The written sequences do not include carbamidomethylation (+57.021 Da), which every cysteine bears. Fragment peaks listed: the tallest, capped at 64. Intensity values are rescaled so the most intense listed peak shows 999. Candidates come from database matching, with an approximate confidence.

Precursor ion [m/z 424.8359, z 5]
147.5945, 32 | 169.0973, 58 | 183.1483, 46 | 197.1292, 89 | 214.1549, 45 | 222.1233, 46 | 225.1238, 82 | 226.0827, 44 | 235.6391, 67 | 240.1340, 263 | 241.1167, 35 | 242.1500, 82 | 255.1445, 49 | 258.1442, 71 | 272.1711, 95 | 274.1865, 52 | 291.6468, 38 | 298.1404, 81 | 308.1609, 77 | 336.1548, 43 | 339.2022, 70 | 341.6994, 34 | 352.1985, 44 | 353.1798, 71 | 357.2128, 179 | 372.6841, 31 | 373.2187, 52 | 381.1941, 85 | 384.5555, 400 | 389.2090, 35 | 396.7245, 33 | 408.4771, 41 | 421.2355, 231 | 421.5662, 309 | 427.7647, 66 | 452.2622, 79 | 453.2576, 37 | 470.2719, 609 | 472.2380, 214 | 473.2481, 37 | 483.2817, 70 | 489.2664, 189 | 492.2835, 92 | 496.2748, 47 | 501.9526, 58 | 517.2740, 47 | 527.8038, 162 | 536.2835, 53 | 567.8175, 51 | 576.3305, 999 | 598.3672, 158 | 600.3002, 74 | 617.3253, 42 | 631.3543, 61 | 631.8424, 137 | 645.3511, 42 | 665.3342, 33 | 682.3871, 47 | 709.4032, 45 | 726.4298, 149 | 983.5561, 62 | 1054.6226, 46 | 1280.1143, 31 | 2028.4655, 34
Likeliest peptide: KEVDQQLQPAEKQKPTPR
Reliability: 99%
Other contenders: none found
Elemental formula: C91H154N28O30
Theoretical neutral mass: 2119.1386 Da
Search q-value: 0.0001
From protein: Pyruvate dehydrogenase E1 component subunit alpha (C3747_2g671, O96865)
Protein's organism: Trypanosoma cruzi
Precursor neutral mass: 2119.143 Da
Annotated peaks:
- internal PA, 169.0973
- internal QL-CO, 214.1549
- y4++, 235.6391
- b2-H2O, 240.1340
- b2-NH3, 241.1167
- internal QL, 242.1500
- y2-NH3, 255.1445
- b2, 258.1442
- y2, 272.1711
- b5-H2O++, 291.6468
- internal PAE, 298.1404
- b3-H2O, 339.2022
- b3, 357.2128
- y3, 373.2187
- y10+++, 384.5555
- precursor-H2O^5, 421.2355
- y7++, 427.7647
- y4-H2O, 452.2622
- y4, 470.2719
- b4, 472.2380
- y8-H2O++, 483.2817
- y8++, 492.2835
- y9++, 527.8038
- y10-NH3++, 567.8175
- y10++, 576.3305
- y5, 598.3672
- b5, 600.3002
- y11-H2O++, 631.3543
- y11-NH3++, 631.8424
- internal PAEKQK, 682.3871
- y6-NH3, 709.4032
- y6, 726.4298
- y8, 983.5561

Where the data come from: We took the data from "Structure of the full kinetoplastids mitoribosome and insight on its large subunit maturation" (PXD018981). The study's record names Leishmania tarentolae and Trypanosoma cruzi cruzi. The peptides result from digestion with trypsin. Mass spectrometer: Q Exactive.